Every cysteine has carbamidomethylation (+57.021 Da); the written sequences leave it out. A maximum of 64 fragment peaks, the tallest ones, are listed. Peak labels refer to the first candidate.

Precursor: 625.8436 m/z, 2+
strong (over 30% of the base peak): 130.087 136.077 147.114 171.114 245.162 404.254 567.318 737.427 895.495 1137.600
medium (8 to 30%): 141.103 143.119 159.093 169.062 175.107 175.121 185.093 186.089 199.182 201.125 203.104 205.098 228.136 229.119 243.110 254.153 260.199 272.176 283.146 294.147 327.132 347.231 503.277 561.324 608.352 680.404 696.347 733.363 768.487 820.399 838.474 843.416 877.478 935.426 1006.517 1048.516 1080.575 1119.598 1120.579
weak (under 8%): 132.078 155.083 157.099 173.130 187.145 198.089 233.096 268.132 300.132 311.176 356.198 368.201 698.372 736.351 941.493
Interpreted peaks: [(130.087, "y1-NH3"), (136.077, "imm(Y)"), (143.119, "a2"), (147.114, "y1"), (171.114, "b2"), (173.130, "internal-SL-CO"), (186.089, "internal-GQ"), (201.125, "internal-SL"), (228.136, "b3"), (243.110, "internal-GGQ"), (260.199, "y2"), (300.132, "internal-GGQG"), (347.231, "y3"), (356.198, "b4"), (404.254, "y4"), (503.277, "y10-H2O++"), (567.318, "y5"), (680.404, "y6"), (737.427, "y7"), (838.474, "y8"), (877.478, "y9-H2O"), (895.495, "y9"), (1080.575, "y11"), (1119.598, "y12-H2O"), (1120.579, "y12-NH3"), (1137.600, "y12")]
Candidates:
1. LGGQGTGLYGSLK (confidence 0.99)
Precursor error: +4.8 ppm
Backbone bonds with an ion: 12 of 12
Order taken from the database: none

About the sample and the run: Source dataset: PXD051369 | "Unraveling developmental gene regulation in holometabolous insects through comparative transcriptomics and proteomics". Organism of origin: Bombyx mori. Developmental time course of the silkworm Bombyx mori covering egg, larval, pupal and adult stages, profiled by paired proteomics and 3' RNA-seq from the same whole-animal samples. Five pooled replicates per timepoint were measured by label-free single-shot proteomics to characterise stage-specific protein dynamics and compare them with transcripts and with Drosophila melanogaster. Conditions of this sample: material: whole animal; time: egg, freshly laid (white); stage: egg. Enzyme used for proteolysis: trypsin. Fragmentation was carried out by HCD, with Orbitrap Exploris 480 as the instrument.